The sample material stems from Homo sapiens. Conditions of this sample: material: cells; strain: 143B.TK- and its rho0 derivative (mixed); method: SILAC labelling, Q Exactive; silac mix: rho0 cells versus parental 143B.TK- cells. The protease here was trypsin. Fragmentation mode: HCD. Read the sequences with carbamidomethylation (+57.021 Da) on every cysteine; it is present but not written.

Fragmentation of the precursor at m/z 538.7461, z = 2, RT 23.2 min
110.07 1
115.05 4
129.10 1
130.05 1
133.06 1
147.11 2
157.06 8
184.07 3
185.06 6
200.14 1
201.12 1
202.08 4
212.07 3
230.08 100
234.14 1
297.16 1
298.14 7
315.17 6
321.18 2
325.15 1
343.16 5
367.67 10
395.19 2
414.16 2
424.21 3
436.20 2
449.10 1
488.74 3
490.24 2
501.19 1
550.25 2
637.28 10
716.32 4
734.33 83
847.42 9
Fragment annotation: {"y1": 147.11, "y2": 234.14, "y3": 321.18, "y4": 436.20, "y5": 550.25, "y6": 637.28, "y7": 734.33, "y7^2+": 367.67, "y8": 847.42, "y8^2+": 424.21, "b2": 230.08, "b3": 343.16, "y1-H2O": 129.10, "y7-H2O": 716.32, "b2-H2O": 212.07, "b3-H2O": 325.15, "a2": 202.08, "a3": 315.17, "internal PSND": 414.16, "internal PSNDS": 501.19}
Putative IDs:
#1 NN(deam)LPSNDSSK 60%
#2 N(deam)NLPSNDSSK 40%